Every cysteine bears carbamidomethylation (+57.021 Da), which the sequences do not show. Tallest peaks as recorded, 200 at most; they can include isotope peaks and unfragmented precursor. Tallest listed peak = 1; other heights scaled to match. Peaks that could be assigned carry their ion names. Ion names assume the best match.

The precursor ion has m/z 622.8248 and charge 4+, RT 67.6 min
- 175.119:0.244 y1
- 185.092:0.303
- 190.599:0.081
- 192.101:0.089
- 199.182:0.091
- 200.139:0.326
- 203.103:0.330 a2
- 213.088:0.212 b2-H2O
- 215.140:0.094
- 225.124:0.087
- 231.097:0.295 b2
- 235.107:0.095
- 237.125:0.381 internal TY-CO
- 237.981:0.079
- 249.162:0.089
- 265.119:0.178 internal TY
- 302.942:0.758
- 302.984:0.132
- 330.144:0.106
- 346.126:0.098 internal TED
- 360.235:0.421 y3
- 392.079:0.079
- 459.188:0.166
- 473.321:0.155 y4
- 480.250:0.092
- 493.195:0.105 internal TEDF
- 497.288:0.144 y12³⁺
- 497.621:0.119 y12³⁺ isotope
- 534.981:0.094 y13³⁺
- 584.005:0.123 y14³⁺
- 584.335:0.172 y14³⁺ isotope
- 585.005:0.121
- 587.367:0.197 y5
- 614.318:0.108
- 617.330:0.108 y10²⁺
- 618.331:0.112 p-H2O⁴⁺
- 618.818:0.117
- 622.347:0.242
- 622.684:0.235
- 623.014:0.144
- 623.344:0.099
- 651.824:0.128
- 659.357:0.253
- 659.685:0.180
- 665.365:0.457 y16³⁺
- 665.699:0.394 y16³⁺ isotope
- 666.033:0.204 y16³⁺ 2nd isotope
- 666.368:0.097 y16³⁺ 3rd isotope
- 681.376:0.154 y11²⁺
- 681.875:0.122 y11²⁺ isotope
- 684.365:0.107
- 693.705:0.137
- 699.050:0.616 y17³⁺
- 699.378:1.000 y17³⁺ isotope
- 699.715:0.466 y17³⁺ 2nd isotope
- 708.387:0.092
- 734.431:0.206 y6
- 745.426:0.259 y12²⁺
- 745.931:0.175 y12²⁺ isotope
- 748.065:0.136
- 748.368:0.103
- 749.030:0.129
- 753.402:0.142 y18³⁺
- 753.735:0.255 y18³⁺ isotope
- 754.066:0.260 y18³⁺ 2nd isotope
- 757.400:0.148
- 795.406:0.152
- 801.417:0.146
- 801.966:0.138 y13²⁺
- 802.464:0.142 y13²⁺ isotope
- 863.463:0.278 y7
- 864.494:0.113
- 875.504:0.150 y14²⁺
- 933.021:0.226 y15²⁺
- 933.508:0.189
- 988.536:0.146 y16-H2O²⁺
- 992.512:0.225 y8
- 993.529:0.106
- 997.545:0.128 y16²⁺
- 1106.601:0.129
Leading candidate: ETYTEDFIKKQIEEFNIGKR
P(correct): 0.99
Runners-up: none close
Mods: none | Formula: C112H174N28O36 | Precursor mass error: +2.2 ppm | Explained intensity: 62% | Taxon: Homo sapiens | Neutral mass: 2487.270 Da | Order not shown by the fragments: E1-T2, Q11-I12, G18-K19

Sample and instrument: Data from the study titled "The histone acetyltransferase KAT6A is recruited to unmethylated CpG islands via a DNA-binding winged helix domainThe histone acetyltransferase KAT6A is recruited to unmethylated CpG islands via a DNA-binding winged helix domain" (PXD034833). The sample material stems from Homo sapiens. Conditions of this sample: strain: HEK293; material: cells; extract: FLAG immunoprecipitation. The sample was digested using trypsin. Precursors were fragmented using HCD; instrument: Q Exactive HF.